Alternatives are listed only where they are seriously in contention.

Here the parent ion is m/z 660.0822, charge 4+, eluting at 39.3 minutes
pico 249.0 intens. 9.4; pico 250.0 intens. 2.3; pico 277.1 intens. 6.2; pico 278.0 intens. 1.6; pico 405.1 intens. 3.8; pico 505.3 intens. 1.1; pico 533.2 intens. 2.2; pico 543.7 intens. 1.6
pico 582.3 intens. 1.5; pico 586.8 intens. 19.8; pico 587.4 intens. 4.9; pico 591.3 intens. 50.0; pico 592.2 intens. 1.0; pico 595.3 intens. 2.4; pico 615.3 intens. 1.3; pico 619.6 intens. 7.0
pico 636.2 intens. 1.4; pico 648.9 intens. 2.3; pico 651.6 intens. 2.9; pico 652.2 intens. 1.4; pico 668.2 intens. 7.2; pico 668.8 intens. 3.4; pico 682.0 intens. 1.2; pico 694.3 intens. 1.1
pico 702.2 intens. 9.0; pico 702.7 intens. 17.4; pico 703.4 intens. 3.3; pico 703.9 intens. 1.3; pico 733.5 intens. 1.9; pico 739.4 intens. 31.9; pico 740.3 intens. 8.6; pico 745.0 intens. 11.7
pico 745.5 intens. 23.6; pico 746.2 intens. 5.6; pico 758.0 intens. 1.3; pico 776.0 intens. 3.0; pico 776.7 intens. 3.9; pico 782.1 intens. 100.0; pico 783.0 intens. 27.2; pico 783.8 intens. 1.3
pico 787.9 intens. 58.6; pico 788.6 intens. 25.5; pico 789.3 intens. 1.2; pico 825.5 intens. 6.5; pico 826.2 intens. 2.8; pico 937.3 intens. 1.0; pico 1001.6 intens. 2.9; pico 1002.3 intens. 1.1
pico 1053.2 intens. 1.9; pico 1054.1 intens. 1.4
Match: YLQQCPFEDHVKLVNEVTEFAK
Estimated probability: 99%
Elemental formula: C120H181N29O36S
Error: +2.0 ppm
Matched intensity: 35%
Source protein: Albumin (ALB, P02768)
Location: 54-75
Taxon: Homo sapiens
Measured neutral mass: 2636.300 Da
Interpreted peaks:
787.9	y20+++
739.4	y19-H2O+++ or y19-NH3+++
586.8	y15+++
702.7	y18+++
745.0	b12++
249.0	a2
668.2	y17+++
277.1	b2
405.1	b3
1001.6	y17++
595.3	y5
533.2	b4

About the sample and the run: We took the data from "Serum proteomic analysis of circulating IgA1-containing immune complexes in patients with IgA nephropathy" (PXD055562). Sample from Homo sapiens. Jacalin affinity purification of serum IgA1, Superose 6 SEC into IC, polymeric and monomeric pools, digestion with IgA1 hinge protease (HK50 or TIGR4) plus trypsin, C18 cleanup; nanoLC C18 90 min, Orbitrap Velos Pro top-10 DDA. The protease here was trypsin. Acquisition instrument: LTQ Orbitrap Velos. Low-resolution MS/MS; allow 0.5 m/z on fragment masses.